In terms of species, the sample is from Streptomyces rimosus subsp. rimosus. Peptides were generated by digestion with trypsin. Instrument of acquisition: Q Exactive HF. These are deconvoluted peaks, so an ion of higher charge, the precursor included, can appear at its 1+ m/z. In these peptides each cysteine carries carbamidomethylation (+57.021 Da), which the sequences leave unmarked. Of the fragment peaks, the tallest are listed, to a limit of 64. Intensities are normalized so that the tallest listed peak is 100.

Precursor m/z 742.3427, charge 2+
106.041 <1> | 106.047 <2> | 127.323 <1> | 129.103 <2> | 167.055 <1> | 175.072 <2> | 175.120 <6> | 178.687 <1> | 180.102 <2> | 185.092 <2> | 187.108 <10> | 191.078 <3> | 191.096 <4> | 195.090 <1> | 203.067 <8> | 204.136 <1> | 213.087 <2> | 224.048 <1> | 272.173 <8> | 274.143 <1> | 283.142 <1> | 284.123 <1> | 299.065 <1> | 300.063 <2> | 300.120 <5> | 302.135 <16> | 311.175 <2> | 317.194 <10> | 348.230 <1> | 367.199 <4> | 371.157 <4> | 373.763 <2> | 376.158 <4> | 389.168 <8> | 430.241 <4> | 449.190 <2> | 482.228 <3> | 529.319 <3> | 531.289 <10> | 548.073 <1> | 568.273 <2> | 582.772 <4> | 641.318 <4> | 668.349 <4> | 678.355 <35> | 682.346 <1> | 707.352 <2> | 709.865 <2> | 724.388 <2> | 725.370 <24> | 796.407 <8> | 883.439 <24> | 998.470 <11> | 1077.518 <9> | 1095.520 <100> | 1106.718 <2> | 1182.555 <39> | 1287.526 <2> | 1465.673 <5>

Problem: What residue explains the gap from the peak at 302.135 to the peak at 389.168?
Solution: Gap: 87.033 | Match: serine (S) | Residue mass: 87.032

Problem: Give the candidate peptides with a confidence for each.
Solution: SDVSPDSAGHTGTPR [confident]

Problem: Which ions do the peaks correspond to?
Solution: 175.120 [y1], 272.173 [y2], 430.241 [y4], 531.289 [y5], 668.349 [y6], 725.370 [y7], 796.407 [y8], 883.439 [y9], 998.470 [y10], 1095.520 [y11], 1182.555 [y12], 641.318 [y13^2], 203.067 [b2], 302.135 [b3], 389.168 [b4], 707.352 [y7-H2O], 1077.518 [y11-H2O], 582.772 [y12-H2O^2], 284.123 [b3-H2O], 371.157 [b4-H2O], 175.072 [a2], 274.143 [a3], 185.092 [internal-SP], 187.108 [internal-VS], 195.090 [internal-GH], 213.087 [internal-PD], 300.120 [internal-SPD]

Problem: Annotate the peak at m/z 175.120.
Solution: m/z 175.120 is due to y1, that is, the last residue (R), charge 1+.

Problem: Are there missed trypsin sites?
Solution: No missed sites.

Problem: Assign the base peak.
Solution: The identity of the m/z 1095.520 peak is y11: the last 11 residues (PDSAGHTGTPR), charge 1+.

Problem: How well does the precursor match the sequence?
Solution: m/z calculated: 742.3422. Resulting error: +0.6 ppm.